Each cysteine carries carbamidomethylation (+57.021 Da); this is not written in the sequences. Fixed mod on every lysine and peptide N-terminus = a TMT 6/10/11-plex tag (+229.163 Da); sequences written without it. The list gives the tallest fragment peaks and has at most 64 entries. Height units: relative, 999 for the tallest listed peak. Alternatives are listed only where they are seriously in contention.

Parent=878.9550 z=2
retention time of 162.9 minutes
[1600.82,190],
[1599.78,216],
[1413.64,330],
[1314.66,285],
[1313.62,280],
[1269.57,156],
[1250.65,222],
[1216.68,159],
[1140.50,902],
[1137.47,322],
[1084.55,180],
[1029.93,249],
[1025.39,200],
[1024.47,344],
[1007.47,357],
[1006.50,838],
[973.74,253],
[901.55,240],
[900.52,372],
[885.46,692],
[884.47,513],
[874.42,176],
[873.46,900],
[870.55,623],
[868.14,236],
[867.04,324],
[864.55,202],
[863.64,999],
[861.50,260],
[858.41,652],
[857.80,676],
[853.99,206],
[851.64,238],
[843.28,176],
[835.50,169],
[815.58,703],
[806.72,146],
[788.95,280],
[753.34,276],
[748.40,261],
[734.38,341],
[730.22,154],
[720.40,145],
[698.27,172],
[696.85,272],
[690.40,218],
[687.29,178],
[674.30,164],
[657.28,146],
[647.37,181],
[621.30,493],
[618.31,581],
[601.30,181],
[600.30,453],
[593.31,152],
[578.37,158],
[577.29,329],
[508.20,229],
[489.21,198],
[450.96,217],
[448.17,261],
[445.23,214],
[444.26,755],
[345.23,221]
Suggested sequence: VDGVSADPIPESWR (0.99)
PTMs: only the fixed ones | Elemental formula: C75[13C]4H122N19[15N]O25 | Monoisotopic mass: 1755.8995 Da | Error: -2.3 ppm | Intensity explained: 24% | Protein: Long-chain fatty acid transport protein 2 (Slc27a2, P97524) | Organism: Rattus norvegicus | Residues the ladder does not order: V1-D2, G3-V4, A6-D7, P8-I9, S12-R14
Assigned peaks: 444.26 (b(2)), 445.23 (b(2)+i), 448.17 (y(3)), 577.29 (y(4)), 578.37 (y(4)+i), 600.30 (b(4)), 601.30 (b(4)+i), 657.28 (y(5)-NH3 or y(12)²⁺), 674.30 (y(5)), 687.29 (b(5)), 873.46 (b(7)), 874.42 (b(7)+i), 884.47 (y(7)), 1313.62 (y(12)), 1314.66 (y(12)+i)

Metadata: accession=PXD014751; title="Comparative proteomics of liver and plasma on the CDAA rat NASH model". The analysed material came from Rattus norvegicus. Recorded for this sample: strain: Han Wistar (RjHan:WI); time: 12 weeks on diet; diet: CDAA and CSAA animals mixed in one TMT plex. The enzyme used for digestion was trypsin. Instrument: Orbitrap Fusion Lumos; fragmentation: CID. Fragment tolerance: 0.5 m/z.